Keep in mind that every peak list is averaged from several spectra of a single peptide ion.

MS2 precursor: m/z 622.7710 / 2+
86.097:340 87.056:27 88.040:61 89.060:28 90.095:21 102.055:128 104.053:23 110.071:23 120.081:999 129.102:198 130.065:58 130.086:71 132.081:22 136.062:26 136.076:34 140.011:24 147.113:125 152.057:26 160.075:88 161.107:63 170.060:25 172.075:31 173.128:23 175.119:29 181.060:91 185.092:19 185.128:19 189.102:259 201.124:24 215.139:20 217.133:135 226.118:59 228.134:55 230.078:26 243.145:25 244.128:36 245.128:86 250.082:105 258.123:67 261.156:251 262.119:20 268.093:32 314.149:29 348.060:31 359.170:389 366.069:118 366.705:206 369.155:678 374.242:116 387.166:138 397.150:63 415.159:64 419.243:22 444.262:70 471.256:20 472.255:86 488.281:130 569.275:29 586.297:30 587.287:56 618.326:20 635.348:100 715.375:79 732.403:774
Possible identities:
#1 Q(pyro)S(ph)SFPFNLNK (confidence 75%)
#2 Q(pyro)SS(ph)FPFNLNK (confidence 20%)
Positional isomers that this scan does not fully resolve.
What each peak is (first sequence):
147.113  y1
261.156  y2
374.242  y3
488.281  y4
635.348  y5
732.403  y6
366.705  y6(2+)
366.069  b3
129.102  y1-18
130.086  y1-17
243.145  y2-18
244.128  y2-17
471.256  y4-17
618.326  y5-17
715.375  y6-17
181.060  b2-98
268.093  b3-98
348.060  b3-18
415.159  b4-98
217.133  internal FP-28
228.134  internal NL
245.128  internal FP
262.119  internal FN
359.170  internal PFN
472.255  internal PFNL
586.297  internal PFNLN
86.097  imm(L/I)
87.056  imm(N)
120.081  imm(F)

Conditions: The biological source of the sample is Mus musculus. The fragmentation method was HCD.